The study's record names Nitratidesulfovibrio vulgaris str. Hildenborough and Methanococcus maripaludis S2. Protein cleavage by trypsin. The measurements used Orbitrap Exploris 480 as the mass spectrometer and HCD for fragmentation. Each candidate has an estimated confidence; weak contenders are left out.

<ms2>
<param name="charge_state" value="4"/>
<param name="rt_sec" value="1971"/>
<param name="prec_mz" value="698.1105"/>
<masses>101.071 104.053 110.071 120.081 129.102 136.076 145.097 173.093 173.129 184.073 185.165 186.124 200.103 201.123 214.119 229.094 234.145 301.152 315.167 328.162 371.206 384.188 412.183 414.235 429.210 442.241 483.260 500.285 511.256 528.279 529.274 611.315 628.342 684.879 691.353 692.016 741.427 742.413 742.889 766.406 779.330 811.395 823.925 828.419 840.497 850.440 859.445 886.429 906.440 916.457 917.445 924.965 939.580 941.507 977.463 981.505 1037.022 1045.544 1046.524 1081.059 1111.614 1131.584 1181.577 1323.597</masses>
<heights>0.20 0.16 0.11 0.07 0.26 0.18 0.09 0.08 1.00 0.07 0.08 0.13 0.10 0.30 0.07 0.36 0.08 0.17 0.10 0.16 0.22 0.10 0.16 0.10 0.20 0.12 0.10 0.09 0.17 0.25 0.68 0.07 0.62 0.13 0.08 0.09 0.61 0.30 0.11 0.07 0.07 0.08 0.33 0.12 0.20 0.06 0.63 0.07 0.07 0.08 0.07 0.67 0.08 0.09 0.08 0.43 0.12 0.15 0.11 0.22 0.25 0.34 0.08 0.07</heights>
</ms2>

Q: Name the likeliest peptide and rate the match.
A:
1. SLNNVTAQLMAYDEKGDVVLVSAHSK, confident, 99%

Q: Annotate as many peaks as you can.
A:
ion	m/z
imm(Q)	101.071
imm(M)	104.053
imm(H)	110.071
y1-H2O	129.102
imm(Y)	136.076
TA-CO internal	145.097
TA internal	173.093
a2	173.129
KG internal	186.124
AQ internal	200.103
b2	201.123
NV internal	214.119
NN internal	229.094
y2	234.145
TAQ internal	301.152
b3	315.167
NNV internal	328.162
y3	371.206
b4-NH3	412.183
TAQL internal	414.235
b4	429.210
y4	442.241
a5	500.285
b5-NH3	511.256
b5	528.279
y5	529.274
b6-H2O	611.315
y6	628.342
y13²⁺	684.879
y7	741.427
b8-NH3	811.395
y15²⁺	823.925
b8	828.419
y8	840.497
y16-H2O²⁺	850.440
y16²⁺	859.445
y17-NH3²⁺	916.457
y17²⁺	924.965
b9	941.507
y18²⁺	981.505
y19-NH3²⁺	1037.022
y19²⁺	1045.544
y20²⁺	1081.059
y11	1111.614
y21²⁺	1131.584